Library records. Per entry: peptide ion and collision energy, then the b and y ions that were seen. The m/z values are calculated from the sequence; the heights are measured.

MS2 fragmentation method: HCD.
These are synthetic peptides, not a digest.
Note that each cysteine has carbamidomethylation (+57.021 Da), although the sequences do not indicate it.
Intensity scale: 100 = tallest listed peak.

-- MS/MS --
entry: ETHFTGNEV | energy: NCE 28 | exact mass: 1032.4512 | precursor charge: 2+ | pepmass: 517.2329
n, MZ, Height, assignment
1, 118.086, 73, y1
2, 231.098, 1, b2
3, 247.129, 8, y2
4, 337.151, 7, b6 2+
5, 361.172, 2, y3
6, 368.156, 26, b3
7, 394.172, 8, b7 2+
8, 458.693, 22, b8 2+
9, 515.225, 28, b4
10, 616.273, 25, b5
11, 673.294, 23, b6
12, 787.337, 96, b7
13, 803.368, 2, y7
14, 916.380, 100, b8

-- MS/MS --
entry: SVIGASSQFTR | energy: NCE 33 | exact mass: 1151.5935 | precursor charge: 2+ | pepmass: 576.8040
n, MZ, Height, assignment
1, 175.119, 11, y1
2, 187.108, 24, b2
3, 276.167, 3, y2
4, 300.192, 2, b3
5, 357.213, 2, b4
6, 423.235, 3, y3
7, 483.754, 3, y9 2+
8, 551.294, 5, y4
9, 638.326, 12, y5
10, 725.358, 27, y6
11, 796.395, 20, y7
12, 853.416, 100, y8
13, 966.500, 42, y9

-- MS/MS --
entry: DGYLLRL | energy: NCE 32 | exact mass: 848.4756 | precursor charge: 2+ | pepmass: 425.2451
n, MZ, Height, assignment
1, 173.056, 8, b2
2, 288.203, 26, y2
3, 336.119, 10, b3
4, 401.287, 87, y3
5, 514.371, 100, y4
6, 677.434, 20, y5
7, 734.456, 6, y6

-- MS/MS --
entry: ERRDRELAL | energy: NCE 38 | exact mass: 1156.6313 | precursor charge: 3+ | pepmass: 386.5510
n, MZ, Height, assignment
1, 132.102, 100, y1
2, 203.139, 24, y2
3, 221.630, 17, b3 2+
4, 279.143, 59, b4 2+
5, 286.151, 15, b2
6, 357.194, 34, b5 2+
7, 421.715, 20, b6 2+
8, 442.252, 10, b3
9, 478.257, 20, b7 2+
10, 557.279, 20, b4

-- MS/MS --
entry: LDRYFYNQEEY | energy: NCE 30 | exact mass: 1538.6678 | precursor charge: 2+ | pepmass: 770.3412
n, MZ, Height, assignment
1, 182.081, 100, y1
2, 229.118, 10, b2
3, 311.124, 13, y2
4, 385.219, 29, b3
5, 440.166, 4, y3
6, 486.732, 19, b7 2+
7, 548.283, 14, b4
8, 550.762, 27, b8 2+
9, 568.225, 5, y4
10, 615.283, 18, b9 2+
11, 695.351, 76, b5
12, 858.414, 85, b6
13, 972.457, 78, b7
14, 1100.516, 53, b8
15, 1229.559, 59, b9
16, 1358.601, 25, b10